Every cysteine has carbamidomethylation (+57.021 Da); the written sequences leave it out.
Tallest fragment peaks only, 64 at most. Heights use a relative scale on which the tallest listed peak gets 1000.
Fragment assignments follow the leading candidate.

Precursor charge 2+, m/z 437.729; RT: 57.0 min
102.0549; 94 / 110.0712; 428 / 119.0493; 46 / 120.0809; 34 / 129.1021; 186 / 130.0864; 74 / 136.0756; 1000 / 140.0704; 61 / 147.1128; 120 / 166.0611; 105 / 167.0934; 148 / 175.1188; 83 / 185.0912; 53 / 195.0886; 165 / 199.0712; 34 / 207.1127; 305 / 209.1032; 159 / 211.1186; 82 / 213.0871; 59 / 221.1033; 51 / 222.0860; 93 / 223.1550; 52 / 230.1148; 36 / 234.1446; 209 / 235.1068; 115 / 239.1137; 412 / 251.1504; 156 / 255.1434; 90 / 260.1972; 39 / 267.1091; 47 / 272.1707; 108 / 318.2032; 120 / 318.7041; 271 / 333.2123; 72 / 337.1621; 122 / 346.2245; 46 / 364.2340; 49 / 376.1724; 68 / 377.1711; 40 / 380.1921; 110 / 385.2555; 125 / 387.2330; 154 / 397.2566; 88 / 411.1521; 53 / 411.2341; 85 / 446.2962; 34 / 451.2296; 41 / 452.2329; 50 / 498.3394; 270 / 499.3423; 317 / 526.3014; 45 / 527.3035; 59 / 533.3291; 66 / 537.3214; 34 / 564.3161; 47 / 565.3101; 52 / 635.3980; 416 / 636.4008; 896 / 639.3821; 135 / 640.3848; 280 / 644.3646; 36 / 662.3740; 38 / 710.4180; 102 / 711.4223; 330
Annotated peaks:
imm. E: 102.0549
y1-18: 129.1021
y1-17: 130.0864
y1: 147.1128
a2: 185.0912
b2: 213.0871
y2: 234.1446
y3: 333.2123
b4-18: 411.1521
y4: 446.2962
y5: 533.3291
y6-18: 644.3646
y6: 662.3740
Proposed peptides:
  [Glu->pyro-Glu]-ETESLVSK - long shot
Observed mass: 873.443 Da

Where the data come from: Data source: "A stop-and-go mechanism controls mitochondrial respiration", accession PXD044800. Sample from Saccharomyces cerevisiae. Mitochondria solubilised in digitonin for blue-native PAGE slices, or in Laemmli buffer for SDS-PAGE sections; in-gel tryptic digestion; nano-LC C18 reversed phase; Orbitrap Exploris 480, positive mode, data-dependent HCD MS/MS, label-free. Sample conditions: material: mitochondria. Cleaved with trypsin. The mass spectrometer was Orbitrap Exploris 480.